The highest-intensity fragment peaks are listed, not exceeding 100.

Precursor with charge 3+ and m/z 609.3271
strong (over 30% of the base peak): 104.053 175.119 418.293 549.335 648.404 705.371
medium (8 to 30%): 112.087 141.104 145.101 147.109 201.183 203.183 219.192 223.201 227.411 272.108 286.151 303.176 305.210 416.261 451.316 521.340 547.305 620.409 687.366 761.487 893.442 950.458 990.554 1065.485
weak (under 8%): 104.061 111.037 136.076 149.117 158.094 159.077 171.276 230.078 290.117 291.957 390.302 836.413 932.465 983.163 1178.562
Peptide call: (itraq8)-IMVLDGGMGTMIQR
Posterior probability: 99%
Chemical formula: C70[13C]7H136N21[15N]O22S3; Mass error: +1.5 ppm; Matched intensity: 80%; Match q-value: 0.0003
Ions assigned:
104.053 → immonium M
112.087 → immonium R-NH3
158.094 → y1-NH3
159.077 → internal GT
175.119 → y1
230.078 → internal DGG
272.108 → internal MGT-H2O
286.151 → y2-NH3
290.117 → internal MGT
303.176 → y2
305.210 → tag ion
390.302 → a1
416.261 → y3
418.293 → b1
521.340 → a2
547.305 → y4
549.335 → b2
620.409 → a3
648.404 → b3
687.366 → y6-H2O
705.371 → y6
761.487 → b4
836.413 → y7
893.442 → y8
950.458 → y9
990.554 → b7
1065.485 → y10
1178.562 → y11

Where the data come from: Species sampled: Capra hircus. The sample: strain: Anhui white goat; material: ovary; itraq mix: prepubertal and pubertal ovaries. Cleavage enzyme: trypsin. Acquisition was done on Q Exactive HF.